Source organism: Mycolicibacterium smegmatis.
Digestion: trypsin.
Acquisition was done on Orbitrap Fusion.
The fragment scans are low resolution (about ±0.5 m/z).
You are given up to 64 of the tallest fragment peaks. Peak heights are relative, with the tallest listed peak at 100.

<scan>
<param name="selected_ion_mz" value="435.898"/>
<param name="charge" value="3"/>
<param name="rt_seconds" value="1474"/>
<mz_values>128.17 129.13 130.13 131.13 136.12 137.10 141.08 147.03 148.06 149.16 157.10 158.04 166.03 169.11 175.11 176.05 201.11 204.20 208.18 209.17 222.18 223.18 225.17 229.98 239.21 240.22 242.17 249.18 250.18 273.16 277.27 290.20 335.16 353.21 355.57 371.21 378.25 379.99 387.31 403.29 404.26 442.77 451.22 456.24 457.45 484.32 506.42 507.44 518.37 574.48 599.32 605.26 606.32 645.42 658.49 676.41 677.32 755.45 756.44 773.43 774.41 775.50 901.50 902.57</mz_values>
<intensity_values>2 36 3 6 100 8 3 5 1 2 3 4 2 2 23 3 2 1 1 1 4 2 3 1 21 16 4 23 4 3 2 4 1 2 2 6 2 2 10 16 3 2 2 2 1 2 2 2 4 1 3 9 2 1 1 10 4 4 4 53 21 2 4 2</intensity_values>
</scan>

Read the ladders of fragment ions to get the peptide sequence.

The precursor is at m/z 435.898, its charge is 3+, and its neutral mass is 1304.672 Da.

y series, reading in from the C-terminus, initial value water plus a proton (19.018):
y1 175.11: +156.09 = R
y2 290.20: +115.09 = D
y3 403.29: +113.09 = L/I
y4 518.37: +115.08 = D
y5 605.26: +86.89 = S
y6 676.41: +71.15 = A
y7 773.43: +97.02 = P
y8 901.50: +128.07 = K/Q
From: last y ion; to: whole peptide (MH+); difference: 404.18 = a gap of unknown composition

Reading, N- to C-terminus: [404.18](K/Q)PASDLDR (unresolved stretches are given as masses). Read L as L or I.

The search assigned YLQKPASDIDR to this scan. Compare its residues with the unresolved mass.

The gap of 404.18 is YLQ, calculated 404.206.
The peptide's calculated mass is 1304.672 Da.

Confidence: 0.99
Annotation: 175.11 y1; 290.20 y2; 403.29 y3; 518.37 y4; 605.26 y5; 676.41 y6; 773.43 y7; 901.50 y8; 451.22 y8++; 157.10 y1-H2O; 273.16 y2-NH3; 755.45 y7-H2O; 378.25 y7-H2O++; 249.18 a2; 387.31 y7++ or b3-H2O; 136.12 immonium Y; 404.26 y3 isotope; 606.32 y5 isotope; 677.32 y6 isotope; 774.41 y7 isotope; 902.57 y8 isotope